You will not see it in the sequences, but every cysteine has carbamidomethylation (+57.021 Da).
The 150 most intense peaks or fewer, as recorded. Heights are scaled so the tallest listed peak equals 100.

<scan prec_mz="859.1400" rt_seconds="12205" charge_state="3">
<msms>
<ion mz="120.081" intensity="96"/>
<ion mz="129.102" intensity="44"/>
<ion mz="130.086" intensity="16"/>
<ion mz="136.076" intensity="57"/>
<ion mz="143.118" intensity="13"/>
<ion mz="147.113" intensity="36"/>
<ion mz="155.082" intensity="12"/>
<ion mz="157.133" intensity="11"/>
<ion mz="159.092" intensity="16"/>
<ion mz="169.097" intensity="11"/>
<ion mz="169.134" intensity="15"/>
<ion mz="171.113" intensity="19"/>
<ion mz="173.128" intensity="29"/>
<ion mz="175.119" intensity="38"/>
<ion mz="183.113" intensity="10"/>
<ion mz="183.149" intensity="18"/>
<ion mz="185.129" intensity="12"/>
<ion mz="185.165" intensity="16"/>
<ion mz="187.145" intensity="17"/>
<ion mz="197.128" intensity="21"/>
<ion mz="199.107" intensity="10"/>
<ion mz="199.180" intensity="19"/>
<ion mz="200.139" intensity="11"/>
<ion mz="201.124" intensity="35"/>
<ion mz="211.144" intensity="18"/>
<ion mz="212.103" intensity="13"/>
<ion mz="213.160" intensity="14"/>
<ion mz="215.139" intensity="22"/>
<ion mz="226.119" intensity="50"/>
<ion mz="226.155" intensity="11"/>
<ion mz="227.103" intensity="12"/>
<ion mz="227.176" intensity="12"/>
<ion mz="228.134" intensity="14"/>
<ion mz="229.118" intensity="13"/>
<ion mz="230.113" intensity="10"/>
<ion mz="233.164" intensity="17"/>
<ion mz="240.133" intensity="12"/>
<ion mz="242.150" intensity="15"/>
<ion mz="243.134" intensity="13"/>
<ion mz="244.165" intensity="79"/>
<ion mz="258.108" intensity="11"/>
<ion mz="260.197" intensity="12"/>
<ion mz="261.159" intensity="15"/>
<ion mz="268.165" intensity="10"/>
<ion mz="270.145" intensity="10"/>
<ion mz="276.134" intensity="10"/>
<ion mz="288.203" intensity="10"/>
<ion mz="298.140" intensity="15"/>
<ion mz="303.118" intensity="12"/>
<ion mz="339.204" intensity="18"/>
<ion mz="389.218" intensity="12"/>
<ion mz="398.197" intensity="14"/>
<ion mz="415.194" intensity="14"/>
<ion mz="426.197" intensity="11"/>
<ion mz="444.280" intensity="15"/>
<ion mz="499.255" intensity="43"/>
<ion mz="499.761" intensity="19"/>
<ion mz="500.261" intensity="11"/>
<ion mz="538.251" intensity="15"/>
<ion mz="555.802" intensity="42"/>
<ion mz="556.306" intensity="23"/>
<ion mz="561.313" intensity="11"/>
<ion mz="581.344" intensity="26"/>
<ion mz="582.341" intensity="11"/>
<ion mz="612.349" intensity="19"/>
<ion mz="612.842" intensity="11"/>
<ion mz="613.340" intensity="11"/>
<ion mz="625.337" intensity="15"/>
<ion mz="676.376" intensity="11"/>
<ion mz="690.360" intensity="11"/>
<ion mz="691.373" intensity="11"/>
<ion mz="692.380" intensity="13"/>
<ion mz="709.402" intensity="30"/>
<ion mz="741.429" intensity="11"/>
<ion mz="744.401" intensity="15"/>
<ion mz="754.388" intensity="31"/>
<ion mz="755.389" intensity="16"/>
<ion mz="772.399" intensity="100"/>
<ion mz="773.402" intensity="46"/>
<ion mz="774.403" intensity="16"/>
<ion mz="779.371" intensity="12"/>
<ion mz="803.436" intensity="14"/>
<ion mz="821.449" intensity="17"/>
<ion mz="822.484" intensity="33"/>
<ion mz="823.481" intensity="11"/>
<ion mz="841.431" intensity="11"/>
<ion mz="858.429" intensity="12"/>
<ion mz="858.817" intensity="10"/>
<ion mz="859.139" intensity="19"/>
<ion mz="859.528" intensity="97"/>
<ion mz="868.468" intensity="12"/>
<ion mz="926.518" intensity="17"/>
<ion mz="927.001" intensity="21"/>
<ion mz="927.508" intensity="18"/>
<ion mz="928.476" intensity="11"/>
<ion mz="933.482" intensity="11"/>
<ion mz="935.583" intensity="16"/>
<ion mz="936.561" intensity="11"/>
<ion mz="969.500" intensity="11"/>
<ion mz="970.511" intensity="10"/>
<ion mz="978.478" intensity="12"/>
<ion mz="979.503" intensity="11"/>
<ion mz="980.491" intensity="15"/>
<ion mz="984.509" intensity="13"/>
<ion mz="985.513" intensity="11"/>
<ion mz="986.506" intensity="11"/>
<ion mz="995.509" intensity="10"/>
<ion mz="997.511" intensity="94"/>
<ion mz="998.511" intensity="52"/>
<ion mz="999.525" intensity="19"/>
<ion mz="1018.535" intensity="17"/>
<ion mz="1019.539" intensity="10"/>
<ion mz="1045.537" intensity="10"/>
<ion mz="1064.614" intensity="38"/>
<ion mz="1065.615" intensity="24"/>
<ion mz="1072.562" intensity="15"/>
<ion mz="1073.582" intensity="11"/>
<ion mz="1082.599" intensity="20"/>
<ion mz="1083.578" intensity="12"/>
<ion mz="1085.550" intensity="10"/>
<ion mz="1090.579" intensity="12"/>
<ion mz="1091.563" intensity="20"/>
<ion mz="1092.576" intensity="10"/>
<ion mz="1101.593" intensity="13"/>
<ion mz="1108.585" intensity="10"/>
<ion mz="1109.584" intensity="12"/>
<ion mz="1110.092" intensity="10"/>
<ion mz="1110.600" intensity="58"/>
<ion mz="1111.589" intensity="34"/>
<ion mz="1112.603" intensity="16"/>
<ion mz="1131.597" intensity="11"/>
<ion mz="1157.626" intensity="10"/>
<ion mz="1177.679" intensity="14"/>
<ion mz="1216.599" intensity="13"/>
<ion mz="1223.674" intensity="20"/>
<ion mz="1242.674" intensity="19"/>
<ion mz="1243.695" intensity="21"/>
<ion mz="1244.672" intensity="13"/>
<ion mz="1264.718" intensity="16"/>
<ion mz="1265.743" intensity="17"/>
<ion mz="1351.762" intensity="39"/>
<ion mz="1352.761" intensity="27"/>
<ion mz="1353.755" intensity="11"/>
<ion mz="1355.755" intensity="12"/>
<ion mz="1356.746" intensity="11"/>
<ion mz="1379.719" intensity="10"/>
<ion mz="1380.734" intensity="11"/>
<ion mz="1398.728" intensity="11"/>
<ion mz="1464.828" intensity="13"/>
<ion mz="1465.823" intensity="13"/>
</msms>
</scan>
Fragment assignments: 120.081 [immonium F] | 129.102 [y1-H2O] | 130.086 [y1-NH3] | 147.113 [y1] | 173.128 [int LS-CO] | 183.113 [int LS-H2O] | 183.149 [int PL-CO] | 199.180 [int IL-CO] | 201.124 [int LS] | 211.144 [int PL] | 215.139 [int IE-CO] | 226.119 [int PQ] | 226.155 [y2-H2O] | 227.176 [int IL] | 233.164 [int LF-CO] | 242.150 [int QI] | 243.134 [int IE] | 244.165 [y2] | 261.159 [int LF] | 339.204 [int PQI] | 415.194 [b3] | 444.280 [y4] | 499.255 [b8++] | 499.761 [b8++ isotope] | 500.261 [b8++ 2nd isotope] | 555.802 [b9++] | 556.306 [b9++ isotope] | 581.344 [y5] | 612.349 [b10++] | 625.337 [b5] | 676.376 [y12++] | 690.360 [b12-H2O++] | 692.380 [y6-NH3] | 709.402 [y6] | 744.401 [a6] | 754.388 [b6-H2O] | 755.389 [b6-H2O isotope] | 772.399 [b6] | 773.402 [b6 isotope] | 774.403 [b6 2nd isotope] | 822.484 [y7] | 823.481 [y7 isotope] | 858.817 [parent+++] | 868.468 [b15-NH3++] | 935.583 [y8] | 979.503 [b8-H2O] | 980.491 [b8-NH3] | 997.511 [b8] | 998.511 [b8 isotope] | 1064.614 [y9] | 1065.615 [y9 isotope] | 1082.599 [a9] | 1109.584 [b19++] | 1110.092 [b19++ isotope] | 1110.600 [b9] | 1157.626 [b20-NH3++] | 1177.679 [y10] | 1223.674 [b10] | 1264.718 [y11] | 1351.762 [y12] | 1352.761 [y12 isotope] | 1353.755 [y12 2nd isotope] | 1379.719 [b12-H2O] | 1380.734 [b12-NH3] | 1464.828 [y13] | 1465.823 [y13 isotope]
Top hit: EERPLFPQILSSIELLQHSLPK picked at isotope +1
Probability: 0.90
Other candidates: nothing close
Cleavages seen: 17 of 21; Protein match: RAF proto-oncogene serine/threonine-protein kinase (RAF1, P04049); Location: 594-615

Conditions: Origin (species): Homo sapiens. Conditions of this sample: run type: fraction series; strain: HEK293; material: cells; dose: 250 µg peptide; fraction: 04. Digestion protease: trypsin. The fragments were produced by HCD.